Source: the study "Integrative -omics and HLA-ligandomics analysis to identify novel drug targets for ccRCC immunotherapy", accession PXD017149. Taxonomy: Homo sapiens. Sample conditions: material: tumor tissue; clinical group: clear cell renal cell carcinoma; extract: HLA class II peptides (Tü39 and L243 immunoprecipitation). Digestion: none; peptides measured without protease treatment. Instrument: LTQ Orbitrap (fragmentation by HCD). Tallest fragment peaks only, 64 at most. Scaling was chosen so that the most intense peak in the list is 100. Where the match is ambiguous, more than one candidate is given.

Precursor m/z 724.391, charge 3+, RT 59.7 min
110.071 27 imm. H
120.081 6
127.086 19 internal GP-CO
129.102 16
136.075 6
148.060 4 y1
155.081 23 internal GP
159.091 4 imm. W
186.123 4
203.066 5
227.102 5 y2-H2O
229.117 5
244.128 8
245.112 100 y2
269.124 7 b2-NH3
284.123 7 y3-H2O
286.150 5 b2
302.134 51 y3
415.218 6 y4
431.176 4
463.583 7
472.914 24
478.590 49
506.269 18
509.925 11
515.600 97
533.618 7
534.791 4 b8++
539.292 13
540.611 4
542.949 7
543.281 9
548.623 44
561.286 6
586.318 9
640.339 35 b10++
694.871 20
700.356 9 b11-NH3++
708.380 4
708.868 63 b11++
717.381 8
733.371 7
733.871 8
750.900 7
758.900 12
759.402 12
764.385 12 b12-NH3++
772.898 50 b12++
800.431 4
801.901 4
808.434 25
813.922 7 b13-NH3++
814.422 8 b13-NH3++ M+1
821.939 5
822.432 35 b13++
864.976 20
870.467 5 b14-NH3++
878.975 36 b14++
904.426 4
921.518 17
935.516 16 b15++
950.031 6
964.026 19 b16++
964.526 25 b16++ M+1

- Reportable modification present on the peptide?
  No, there is none to report.

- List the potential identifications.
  {"ERPRLWVMPNHQVLLGPE": "99%"}

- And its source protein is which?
  Proline-rich acidic protein 1 (PRAP1, Q96NZ9), residues 124 to 141.

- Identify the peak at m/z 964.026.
  That peak, m/z 964.026, is b16++: the first 16 residues (ERPRLWVMPNHQVLLG), charge 2+.